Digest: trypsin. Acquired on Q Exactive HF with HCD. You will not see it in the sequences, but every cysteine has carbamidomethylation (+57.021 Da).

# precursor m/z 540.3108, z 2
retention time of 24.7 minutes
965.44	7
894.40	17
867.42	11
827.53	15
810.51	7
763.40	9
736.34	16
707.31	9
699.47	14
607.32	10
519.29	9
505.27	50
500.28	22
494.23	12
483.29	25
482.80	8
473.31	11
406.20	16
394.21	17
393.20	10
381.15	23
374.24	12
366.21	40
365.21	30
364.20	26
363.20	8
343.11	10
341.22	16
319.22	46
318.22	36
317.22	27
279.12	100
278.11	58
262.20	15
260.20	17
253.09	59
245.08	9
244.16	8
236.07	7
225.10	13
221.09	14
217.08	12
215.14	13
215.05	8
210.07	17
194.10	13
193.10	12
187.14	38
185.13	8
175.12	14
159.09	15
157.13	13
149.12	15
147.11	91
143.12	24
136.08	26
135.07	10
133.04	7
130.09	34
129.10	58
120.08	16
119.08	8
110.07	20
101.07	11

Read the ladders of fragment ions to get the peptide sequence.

The precursor ion (m/z 540.3108, charge 2+) has a neutral mass of 1078.607 Da.

y series, reading in from the C-terminus, initial value water plus a proton (19.018):
y1 147.11: +128.09 = K
y3 317.22: +170.11 = a gap that may be A + V, or G + L/I (this step gives no order)
y4 374.24: +57.02 = G
y5 473.31: +99.07 = V
y7 699.47: +226.16 = a mass that would fit L/I + L/I
y8 827.53: +128.06 = Q
Mass difference, last y ion to MH+: 252.08 = a gap that may be D + H (this step gives no order)

Starting from a proton (1.007), the b series reads from the N-terminus:
b2 253.09: +252.08 = a gap that may be D + H (this step gives no order)
b3 381.15: +128.06 = Q
b4 494.23: +113.08 = L/I
b5 607.32: +113.09 = L/I
b7 763.40: +156.08 = a gap that may be G + V (this step gives no order)
Beyond the last b ion, up to the whole peptide (MH+, less water): 298.20 = residues not identified by this step

So far the sequence reads {252.08}QLLVG{170.11}K, with masses in place of the unread parts. L = Leu or Ile.

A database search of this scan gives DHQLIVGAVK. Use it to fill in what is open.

Gap 252.08 -> DH (252.086)
Gap 170.11 -> AV (170.106)
Calculated mass 1078.613 Da; observed 1078.607 Da.

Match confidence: 0.99
Assignments: 101.07 is Q immonium | 110.07 is H immonium | 129.10 is y1-H2O | 130.09 is y1-NH3 | 147.11 is y1 | 225.10 is a2 | 253.09 is b2 | 317.22 is y3 | 341.22 is internal-IVGA | 374.24 is y4 | 381.15 is b3 | 473.31 is y5 | 482.80 is y9^2 | 494.23 is b4 | 607.32 is b5 | 699.47 is y7 | 763.40 is b7 | 810.51 is y8-NH3 | 827.53 is y8